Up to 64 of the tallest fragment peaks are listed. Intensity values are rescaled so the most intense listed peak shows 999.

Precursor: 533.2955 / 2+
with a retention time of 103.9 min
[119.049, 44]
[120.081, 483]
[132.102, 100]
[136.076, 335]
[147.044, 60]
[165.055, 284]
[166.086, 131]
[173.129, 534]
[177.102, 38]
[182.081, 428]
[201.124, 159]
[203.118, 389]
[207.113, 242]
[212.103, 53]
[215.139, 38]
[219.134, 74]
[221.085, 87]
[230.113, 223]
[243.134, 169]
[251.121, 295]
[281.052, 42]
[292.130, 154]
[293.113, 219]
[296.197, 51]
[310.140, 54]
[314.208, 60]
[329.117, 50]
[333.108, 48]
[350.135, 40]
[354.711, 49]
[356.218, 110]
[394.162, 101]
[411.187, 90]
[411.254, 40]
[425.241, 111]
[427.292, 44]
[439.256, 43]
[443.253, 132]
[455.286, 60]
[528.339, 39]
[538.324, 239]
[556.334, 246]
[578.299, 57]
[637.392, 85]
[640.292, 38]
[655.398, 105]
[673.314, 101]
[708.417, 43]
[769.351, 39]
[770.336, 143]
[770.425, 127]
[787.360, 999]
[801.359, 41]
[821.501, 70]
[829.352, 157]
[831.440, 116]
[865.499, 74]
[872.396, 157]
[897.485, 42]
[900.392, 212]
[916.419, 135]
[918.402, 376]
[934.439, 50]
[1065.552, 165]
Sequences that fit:
1. TVLELVTQY: 99%
Modified residues: none
Precursor error: +1.0 ppm
Intensity explained: 35%
Bonds covered: 7 of 8
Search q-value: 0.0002
Order not shown by the fragments: T1-V2
Identified fragments: 182.081 -> y(1) | 310.140 -> y(2) | 411.187 -> y(3) | 201.124 -> b(2) | 314.208 -> b(3) | 443.253 -> b(4) | 556.334 -> b(5) | 655.398 -> b(6) | 292.130 -> y(2)-H2O | 293.113 -> y(2)-NH3 | 394.162 -> y(3)-NH3 | 296.197 -> b(3)-H2O | 425.241 -> b(4)-H2O | 538.324 -> b(5)-H2O | 637.392 -> b(6)-H2O | 173.129 -> a(2) | 528.339 -> a(5) | 356.218 -> int LEL | 455.286 -> int VLEL | 136.076 -> imm Y

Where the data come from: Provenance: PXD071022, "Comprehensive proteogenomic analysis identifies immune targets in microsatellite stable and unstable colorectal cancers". This sample is of Homo sapiens origin. The sample: material: primary tumor tissue (colon); clinical group: colorectal adenocarcinoma; extract: HLA class I peptides (W6/32 immunoprecipitation). A protease was not used on the sample before the peptides were measured. Instrument for these spectra: Orbitrap Ascend.